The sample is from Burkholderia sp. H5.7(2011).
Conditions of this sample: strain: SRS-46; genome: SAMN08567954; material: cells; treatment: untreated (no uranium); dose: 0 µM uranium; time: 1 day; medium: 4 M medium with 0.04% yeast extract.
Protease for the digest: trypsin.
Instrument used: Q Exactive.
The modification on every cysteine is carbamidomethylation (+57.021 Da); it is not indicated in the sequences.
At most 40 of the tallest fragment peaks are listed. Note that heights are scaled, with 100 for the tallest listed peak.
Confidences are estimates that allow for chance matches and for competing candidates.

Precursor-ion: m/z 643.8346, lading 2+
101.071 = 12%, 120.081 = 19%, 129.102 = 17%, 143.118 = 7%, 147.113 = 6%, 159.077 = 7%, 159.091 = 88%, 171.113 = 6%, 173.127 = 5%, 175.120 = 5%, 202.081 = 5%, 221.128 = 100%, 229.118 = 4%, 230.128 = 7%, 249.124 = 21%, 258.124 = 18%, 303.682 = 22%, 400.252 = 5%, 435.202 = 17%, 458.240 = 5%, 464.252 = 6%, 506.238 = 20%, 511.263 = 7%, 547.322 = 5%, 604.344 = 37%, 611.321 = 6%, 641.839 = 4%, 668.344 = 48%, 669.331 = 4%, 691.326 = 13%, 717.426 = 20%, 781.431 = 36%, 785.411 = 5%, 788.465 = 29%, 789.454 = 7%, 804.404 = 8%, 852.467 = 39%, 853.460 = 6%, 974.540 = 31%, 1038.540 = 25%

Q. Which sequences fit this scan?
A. TFWALGFGM[+15.9949]LK
Confidence: 99%
Next best: none

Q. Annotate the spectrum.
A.
ion	m/z
y1	147.113
y4	464.252
y5	611.321
y6	668.344
y7	781.431
y8	852.467
y9	1038.540
b2	249.124
b3	435.202
b4	506.238
y1-H2O	129.102
y4-CH4SO	400.252
y5-CH4SO	547.322
y6-CH4SO	604.344
y7-CH4SO	717.426
y8-CH4SO	788.465
y9-CH4SO	974.540
y9-NH3 2+	511.263
a2	221.128
int(LG-CO)	143.118
int(LG)	171.113
int(WA-CO)	230.128
int(WA)	258.124
immonium F	120.081
immonium W	159.091

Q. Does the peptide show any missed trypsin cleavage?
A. Missed cleavages: none.